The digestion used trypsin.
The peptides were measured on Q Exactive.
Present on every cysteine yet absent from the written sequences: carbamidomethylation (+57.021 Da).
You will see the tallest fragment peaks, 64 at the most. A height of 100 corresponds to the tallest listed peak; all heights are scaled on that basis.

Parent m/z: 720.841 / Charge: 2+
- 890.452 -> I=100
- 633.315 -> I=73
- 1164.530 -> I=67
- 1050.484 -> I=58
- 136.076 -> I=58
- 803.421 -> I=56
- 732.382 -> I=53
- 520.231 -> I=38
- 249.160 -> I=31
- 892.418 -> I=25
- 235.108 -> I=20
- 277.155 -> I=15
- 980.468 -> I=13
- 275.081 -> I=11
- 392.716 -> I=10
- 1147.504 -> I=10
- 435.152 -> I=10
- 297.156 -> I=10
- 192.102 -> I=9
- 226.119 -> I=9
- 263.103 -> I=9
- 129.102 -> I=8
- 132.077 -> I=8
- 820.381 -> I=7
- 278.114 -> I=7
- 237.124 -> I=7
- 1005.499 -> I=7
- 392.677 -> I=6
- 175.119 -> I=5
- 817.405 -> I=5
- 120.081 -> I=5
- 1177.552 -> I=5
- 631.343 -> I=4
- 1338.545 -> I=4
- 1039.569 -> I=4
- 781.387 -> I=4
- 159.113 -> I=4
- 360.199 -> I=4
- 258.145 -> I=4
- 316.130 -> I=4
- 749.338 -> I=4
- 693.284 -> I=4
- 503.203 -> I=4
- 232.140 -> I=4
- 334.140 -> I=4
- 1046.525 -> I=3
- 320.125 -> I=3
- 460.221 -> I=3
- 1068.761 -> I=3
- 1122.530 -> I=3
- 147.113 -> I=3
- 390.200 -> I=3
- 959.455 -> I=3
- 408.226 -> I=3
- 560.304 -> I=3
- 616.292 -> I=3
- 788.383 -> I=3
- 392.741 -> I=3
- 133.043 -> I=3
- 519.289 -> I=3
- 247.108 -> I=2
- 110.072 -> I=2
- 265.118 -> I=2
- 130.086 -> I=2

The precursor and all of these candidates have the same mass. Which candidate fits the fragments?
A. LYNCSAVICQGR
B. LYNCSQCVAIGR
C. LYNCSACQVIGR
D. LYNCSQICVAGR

Answer: A

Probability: 99%
Peak assignments: 133.043 = imm(C(cam)), 136.076 = imm(Y), 175.119 = y1, 232.140 = y2, 249.160 = a2, 258.145 = int SAV, 275.081 = int NC, 277.155 = b2, 278.114 = int YN, 360.199 = y3, 503.203 = y4-NH3, 520.231 = y4, 616.292 = y5-NH3, 633.315 = y5, 732.382 = y6, 803.421 = y7, 890.452 = y8, 1050.484 = y9, 1147.504 = y10-NH3, 1164.530 = y10
Likely also present: YTSVPQAYPHDKENNGVYGEAGINEK (4+, m/z 720.84): 147.113 = y1, 265.118 = b2, 390.200 = y3, 560.304 = y5, 631.343 = y6, 817.405 = y8, 980.468 = y9